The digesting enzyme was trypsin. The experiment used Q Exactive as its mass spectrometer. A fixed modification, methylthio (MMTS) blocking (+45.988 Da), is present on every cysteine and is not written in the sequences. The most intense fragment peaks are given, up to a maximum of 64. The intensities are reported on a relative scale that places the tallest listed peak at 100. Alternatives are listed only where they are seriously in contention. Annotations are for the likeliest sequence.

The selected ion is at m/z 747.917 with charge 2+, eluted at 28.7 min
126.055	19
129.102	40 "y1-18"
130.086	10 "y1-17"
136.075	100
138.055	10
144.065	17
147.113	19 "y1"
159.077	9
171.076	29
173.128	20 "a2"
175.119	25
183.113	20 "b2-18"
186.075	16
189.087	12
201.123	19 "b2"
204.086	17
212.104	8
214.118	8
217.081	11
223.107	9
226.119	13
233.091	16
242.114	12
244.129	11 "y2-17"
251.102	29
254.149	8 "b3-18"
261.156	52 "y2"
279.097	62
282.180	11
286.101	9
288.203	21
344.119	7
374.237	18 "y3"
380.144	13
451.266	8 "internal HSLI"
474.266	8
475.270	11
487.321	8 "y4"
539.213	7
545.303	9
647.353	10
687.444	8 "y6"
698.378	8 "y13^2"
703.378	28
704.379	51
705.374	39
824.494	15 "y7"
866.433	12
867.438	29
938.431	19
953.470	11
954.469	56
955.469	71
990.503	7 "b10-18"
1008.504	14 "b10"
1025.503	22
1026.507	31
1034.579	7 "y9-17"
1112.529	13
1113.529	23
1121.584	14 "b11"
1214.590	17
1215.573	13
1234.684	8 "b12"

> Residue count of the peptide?
Length: 14 residues.

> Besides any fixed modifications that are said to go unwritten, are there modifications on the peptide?
No reportable modification.

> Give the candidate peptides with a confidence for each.
VTADGQVHSLIINK (very strong, 99%)